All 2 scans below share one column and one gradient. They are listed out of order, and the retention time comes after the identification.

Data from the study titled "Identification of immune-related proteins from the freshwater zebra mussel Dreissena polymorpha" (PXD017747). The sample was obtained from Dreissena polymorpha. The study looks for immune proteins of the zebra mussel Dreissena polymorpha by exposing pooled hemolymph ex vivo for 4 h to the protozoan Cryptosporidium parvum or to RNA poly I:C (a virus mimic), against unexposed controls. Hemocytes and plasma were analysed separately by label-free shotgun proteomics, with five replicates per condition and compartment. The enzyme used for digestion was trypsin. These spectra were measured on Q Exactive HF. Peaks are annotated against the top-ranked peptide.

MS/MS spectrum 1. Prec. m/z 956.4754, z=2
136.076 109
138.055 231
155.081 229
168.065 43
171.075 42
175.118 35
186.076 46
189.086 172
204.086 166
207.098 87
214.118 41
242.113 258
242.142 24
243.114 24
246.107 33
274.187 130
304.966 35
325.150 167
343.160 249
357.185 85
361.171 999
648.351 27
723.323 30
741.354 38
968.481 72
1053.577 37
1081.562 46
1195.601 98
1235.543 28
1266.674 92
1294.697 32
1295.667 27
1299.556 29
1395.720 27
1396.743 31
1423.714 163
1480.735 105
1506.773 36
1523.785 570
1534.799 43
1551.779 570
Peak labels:
207.098,y2
361.171,y4
357.185,b3
741.354,b7
968.481,b9
1081.562,b10
1195.601,b11
1423.714,b13
1480.735,b14
1551.779,b15
189.086,y2-H2O
246.107,y3-H2O
343.160,y4-H2O
1395.720,a13
1523.785,a15
155.081,int PG
214.118,int NV
242.113,int PGS
Peptide call: EARPGTELNLNVEGAPGST [high]
tR = 58.8 min

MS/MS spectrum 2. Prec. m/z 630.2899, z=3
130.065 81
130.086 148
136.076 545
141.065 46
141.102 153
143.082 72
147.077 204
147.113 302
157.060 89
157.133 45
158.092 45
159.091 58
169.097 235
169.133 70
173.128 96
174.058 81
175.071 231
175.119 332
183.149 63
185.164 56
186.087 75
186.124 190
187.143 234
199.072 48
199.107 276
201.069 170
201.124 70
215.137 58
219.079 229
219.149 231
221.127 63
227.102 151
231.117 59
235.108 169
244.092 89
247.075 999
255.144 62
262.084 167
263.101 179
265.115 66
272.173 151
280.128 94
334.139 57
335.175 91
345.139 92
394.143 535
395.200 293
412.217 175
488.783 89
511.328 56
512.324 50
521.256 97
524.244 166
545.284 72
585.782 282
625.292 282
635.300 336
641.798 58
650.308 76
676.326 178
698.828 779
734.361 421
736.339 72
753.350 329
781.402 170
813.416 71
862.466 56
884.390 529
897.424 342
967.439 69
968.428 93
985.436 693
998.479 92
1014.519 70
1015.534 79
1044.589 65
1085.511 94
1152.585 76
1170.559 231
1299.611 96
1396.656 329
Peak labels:
175.119,y1
395.200,y3
524.244,y4
625.292,y5
753.350,y6
884.390,y7
985.436,y8
1170.559,y9
585.782,y9^2+
1299.611,y10
650.308,y10^2+
1396.656,y11
698.828,y11^2+
247.075,b2
394.143,b3
158.092,y1-NH3
967.439,y8-H2O
968.428,y8-NH3
641.798,y10-NH3^2+
219.079,a2
199.107,int PE-CO
227.102,int PE
235.108,int DF-CO
263.101,int DF
412.217,int PEK(cam)
136.076,imm Y
Peptide call: MDFVPEK(cam)TMQTEGYR [fairly high]
tR = 52.4 min